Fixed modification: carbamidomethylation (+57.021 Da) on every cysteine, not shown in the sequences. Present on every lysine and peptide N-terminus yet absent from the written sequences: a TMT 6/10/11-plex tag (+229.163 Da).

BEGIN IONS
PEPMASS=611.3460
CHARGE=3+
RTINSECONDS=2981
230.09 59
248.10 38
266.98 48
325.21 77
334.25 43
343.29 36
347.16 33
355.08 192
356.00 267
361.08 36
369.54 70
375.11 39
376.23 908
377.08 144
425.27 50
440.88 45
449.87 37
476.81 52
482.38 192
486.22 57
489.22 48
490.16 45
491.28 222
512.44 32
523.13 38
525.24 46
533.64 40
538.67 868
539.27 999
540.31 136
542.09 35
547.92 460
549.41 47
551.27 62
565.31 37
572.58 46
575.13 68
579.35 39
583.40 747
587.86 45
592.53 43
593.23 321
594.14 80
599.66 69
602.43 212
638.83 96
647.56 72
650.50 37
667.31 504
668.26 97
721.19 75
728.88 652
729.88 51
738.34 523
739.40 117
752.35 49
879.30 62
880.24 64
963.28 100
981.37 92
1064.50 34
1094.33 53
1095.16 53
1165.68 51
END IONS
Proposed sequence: MFMIQTIAQYK
Certainty: 99%
Mods: only the fixed ones
Formula: C79[13C]8H140N16[15N]2O20S2
Explained intensity: 70%
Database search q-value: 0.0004
Observed mass: 1831.016 Da
Residues whose order the peaks leave open: F2-I4
Matched peaks:
| m/z | ion |
|---|---|
| 376.23 | y1 |
| 539.27 | y2 |
| 667.31 | y3 |
| 334.25 | y3++ |
| 738.34 | y4 |
| 476.81 | y6++ |
| 361.08 | b1 |
| 752.35 | b4 |
| 981.37 | b6 |
| 491.28 | b6++ |
| 547.92 | b7++ |
| 1165.68 | b8 |
| 583.40 | b8++ |
| 728.88 | b10++ |
| 482.38 | b6-H2O++ |
| 538.67 | b7-H2O++ |
| 638.83 | b9-H2O++ or b9-NH3++ |
| 377.08 | y1 isotope |
| 540.31 | y2 isotope |
| 668.26 | y3 isotope |
| 739.40 | y4 isotope |

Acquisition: Source organism: Homo sapiens. The sample: material: cells (streptavidin-enriched proximity-labeled proteins); genotype: doxycycline-inducible AT1R-APEX overexpression; extract: biotin-streptavidin enrichment; method: TMT multiplexed labeling, Orbitrap. Cleavage enzyme: trypsin. Fragmentation was carried out by CID. MS2 resolution: low (0.5 m/z tolerance).